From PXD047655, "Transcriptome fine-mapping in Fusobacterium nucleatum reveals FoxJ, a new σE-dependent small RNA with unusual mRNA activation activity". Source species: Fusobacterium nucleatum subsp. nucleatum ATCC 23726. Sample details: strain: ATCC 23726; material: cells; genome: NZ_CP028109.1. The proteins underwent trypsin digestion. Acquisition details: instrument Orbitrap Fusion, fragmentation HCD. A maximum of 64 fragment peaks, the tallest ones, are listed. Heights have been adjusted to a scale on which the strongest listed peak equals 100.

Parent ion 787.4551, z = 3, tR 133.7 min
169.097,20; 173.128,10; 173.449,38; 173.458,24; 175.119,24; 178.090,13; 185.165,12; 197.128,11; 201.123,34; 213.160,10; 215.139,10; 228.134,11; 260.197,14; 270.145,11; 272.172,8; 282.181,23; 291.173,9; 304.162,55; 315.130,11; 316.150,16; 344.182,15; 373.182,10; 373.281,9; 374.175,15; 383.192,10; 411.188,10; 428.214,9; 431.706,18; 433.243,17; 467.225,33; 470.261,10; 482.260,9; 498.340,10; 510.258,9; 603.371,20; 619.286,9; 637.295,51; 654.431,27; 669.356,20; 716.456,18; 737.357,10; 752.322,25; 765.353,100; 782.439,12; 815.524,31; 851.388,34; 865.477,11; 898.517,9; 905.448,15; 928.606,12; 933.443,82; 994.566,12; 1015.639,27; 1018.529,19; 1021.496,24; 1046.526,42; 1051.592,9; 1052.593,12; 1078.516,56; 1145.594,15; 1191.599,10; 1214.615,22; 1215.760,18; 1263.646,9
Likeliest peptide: RTDYTQPAIVSLSLVLTELLK - 0.99
PTMs: none
Formula: C107H182N26O33
Calculated monoisotopic mass: 2359.3363 Da
Precursor mass error: +3.1 ppm
Matched intensity: 57%
Cleavages seen: 14 of 20
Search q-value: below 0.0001
Protein match: Malonyl CoA-acyl carrier protein transacylase (fabD, D5RC76)
Residues: 58-78
Protein's organism: Fusobacterium nucleatum
Precursor neutral mass: 2359.343 Da
Order taken from the database: R1-D3, Y4-T5, S11-L12, T17-E18, L20-K21
Ion assignments: 169.10 is int. PA | 173.13 is int. SL-CO | 178.09 is b3-H2O²⁺ | 185.17 is int. IV-CO | 197.13 is int. LT-H2O | 201.12 is int. SL | 213.16 is int. IV | 215.14 is int. LT | 260.20 is y2 | 282.18 is int. PAI | 344.18 is int. LTE | 373.18 is b3 | 373.28 is y3 | 374.18 is b6-H2O²⁺ | 431.71 is b7²⁺ | 467.23 is b8²⁺ | 603.37 is y5 | 619.29 is b5-H2O | 637.30 is b5 | 716.46 is y6 | 737.36 is a6 | 765.35 is b6 | 815.52 is y7 | 905.45 is a8 | 928.61 is y8 | 933.44 is b8 | 1015.64 is y9 | 1018.53 is a9 | 1046.53 is b9 | 1145.59 is b10 | 1214.62 is b11-H2O | 1215.76 is y11